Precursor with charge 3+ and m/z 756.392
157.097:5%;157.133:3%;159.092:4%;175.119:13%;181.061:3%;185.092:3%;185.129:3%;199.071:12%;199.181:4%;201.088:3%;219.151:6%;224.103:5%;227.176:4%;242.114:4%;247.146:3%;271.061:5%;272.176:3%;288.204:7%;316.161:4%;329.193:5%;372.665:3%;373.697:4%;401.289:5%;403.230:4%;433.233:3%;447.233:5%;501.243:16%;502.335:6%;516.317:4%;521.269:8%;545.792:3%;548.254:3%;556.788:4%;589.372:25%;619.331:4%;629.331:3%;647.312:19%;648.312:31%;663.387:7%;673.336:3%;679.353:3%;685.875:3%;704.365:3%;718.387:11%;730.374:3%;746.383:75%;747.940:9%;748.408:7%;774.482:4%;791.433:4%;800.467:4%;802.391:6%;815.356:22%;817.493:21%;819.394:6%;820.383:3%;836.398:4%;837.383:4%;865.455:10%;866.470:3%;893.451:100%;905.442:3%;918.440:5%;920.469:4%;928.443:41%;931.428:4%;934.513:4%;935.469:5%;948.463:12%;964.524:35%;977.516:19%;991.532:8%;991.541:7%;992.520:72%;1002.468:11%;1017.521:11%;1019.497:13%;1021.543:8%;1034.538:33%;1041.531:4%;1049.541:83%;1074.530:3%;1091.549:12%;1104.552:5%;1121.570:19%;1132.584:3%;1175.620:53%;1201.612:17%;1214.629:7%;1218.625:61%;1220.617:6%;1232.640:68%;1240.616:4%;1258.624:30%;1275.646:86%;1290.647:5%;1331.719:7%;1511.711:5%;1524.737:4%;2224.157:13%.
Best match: DREFVVFVGPSGC(+57.02)GK(+43.01)STLLR
Conf.: probable, 90%
Formula: C99H159N29O30S; Theoretical neutral mass: 2266.1528 Da; Intensity explained: 62%; Bond coverage: 15 of 19; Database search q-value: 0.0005; Observed mass: 2266.154 Da; Order taken from the database: D1-F4, G14-K15
What each peak is: {"y1 +R": 175.12, "y2 +L": 288.20, "y3 +L": 401.29, "y4 +T": 502.34, "y5 +S": 589.37, "y7 +GK(+43.01)": 817.49, "y8 +C(+57.02)": 977.52, "y9 +G": 1034.54, "y10 +S": 1121.57, "y11 +P": 1218.63, "y12 +G": 1275.65, "b4": 548.25, "b5 +V": 647.31, "b6 +V": 746.38, "b6++": 373.70, "b7 +F": 893.45, "b7++": 447.23, "b8 +V": 992.52, "b9 +G": 1049.54, "b12 +PSG": 1290.65, "y7-NH3": 800.47, "y9-NH3": 1017.52, "y10-NH3": 1104.55, "y11-NH3": 1201.61, "y12-NH3": 1258.62, "y12-H2O++": 629.33, "y13-NH3++": 679.35, "a6": 718.39, "a7": 865.46, "a8": 964.52, "a9": 1021.54, "internal VG": 157.10, "internal PS": 185.09, "internal LL-CO": 199.18, "internal FV-CO": 219.15, "internal GPS-H2O": 224.10, "internal LL": 227.18, "internal GPS": 242.11, "internal FV": 247.15, "internal GK(+43.01)S": 316.16}

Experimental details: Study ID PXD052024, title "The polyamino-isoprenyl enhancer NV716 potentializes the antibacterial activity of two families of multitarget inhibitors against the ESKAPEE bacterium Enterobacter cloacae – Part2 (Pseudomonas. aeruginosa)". Taxonomy: Pseudomonas aeruginosa BWHPSA046. Conditions of this sample: strain: PAO1; material: total cell lysate; extract: streptavidin enrichment of desthiobiotin-clicked proteins. Digest: trypsin. The instrument in this experiment was Q Exactive Plus. Where isotope peaks gave a fragment's charge, it was converted to its singly charged m/z.